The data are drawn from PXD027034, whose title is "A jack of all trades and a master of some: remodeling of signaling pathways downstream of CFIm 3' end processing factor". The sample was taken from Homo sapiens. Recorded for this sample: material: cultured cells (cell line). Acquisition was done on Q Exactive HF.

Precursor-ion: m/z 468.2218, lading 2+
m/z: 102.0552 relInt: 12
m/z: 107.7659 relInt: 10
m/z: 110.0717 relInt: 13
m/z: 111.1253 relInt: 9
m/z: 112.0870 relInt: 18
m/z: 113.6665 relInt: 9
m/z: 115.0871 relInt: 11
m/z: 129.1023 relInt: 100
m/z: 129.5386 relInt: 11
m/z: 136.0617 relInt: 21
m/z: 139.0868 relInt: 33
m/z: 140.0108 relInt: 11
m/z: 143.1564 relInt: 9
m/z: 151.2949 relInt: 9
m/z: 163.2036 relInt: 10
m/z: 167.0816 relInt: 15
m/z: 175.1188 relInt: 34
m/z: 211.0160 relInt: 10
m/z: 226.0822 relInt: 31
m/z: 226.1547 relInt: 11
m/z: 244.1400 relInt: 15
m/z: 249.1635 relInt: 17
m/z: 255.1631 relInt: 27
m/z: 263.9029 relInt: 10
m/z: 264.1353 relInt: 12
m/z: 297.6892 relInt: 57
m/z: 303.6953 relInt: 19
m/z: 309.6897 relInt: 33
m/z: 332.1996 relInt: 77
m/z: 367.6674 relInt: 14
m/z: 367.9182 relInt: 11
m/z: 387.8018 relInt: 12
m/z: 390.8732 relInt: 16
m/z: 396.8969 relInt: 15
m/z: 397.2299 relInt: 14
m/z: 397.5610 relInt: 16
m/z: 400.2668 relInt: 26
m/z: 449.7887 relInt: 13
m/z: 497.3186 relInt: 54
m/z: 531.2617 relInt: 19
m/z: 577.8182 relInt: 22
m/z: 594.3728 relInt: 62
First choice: no peptide assigned